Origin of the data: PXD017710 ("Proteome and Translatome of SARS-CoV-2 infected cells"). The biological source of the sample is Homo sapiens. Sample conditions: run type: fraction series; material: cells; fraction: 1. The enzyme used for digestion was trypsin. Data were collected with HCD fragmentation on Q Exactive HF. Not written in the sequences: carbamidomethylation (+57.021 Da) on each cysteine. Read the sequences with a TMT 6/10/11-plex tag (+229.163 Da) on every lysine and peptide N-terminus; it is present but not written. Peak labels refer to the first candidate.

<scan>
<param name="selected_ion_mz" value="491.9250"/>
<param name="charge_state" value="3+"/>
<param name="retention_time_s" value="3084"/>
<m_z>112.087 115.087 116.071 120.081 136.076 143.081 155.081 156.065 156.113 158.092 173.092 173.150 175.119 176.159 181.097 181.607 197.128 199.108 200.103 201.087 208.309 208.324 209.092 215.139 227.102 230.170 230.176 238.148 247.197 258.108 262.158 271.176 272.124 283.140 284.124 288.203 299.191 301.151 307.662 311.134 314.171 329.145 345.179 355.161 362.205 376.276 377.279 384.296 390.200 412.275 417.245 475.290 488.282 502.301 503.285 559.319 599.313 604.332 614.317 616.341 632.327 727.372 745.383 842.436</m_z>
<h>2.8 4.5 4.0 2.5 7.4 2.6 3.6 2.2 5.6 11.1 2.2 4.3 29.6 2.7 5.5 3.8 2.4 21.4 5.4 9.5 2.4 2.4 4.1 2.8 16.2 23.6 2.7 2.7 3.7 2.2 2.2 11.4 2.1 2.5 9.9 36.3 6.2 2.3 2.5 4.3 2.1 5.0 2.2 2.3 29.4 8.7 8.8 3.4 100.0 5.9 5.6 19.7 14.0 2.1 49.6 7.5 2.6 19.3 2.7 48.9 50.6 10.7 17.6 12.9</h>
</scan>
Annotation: 390.200 [b1] | 632.327 [b3] | 503.285 [b2] | 616.341 [y6] | 288.203 [y2] | 175.119 [y1] | 362.205 [a1] | 230.170 [cleaved tag] | 199.108 [int EP-CO] | 475.290 [a2] | 604.332 [a3] | 745.383 [y7] | 227.102 [int EP] | 488.282 [y4] | 842.436 [y8] | 271.176 [y2-NH3] | 158.092 [y1-NH3] | 727.372 [y7-H2O] | 284.124 [int PEG] | 201.087 [int AE] | 559.319 [y5] | 417.245 [y3] | 200.103 [int GAA] | 329.145 [int EGAA] | 115.087 [int AA-CO] | 209.092 [int EP-H2O] | 112.087 [R-NH3 immonium] | 614.317 [b3-H2O] | 143.081 [int AA] | 599.313 [y6-NH3] | 355.161 [int PEGA] | 258.108 [int EGA] | 173.092 [int AE-CO] | 272.124 [int AAE] | 314.171 [int AEL]
Match: CLEPEGAAELR 0.99
Mods: only the fixed ones | Calculated monoisotopic mass: 1472.7496 Da | Precursor mass error: +2.4 ppm | Cleavages seen: 10 of 10 | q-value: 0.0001 | Protein's organism: Homo sapiens | Observed mass: 1472.753 Da | Order not fixed by the main ion series: none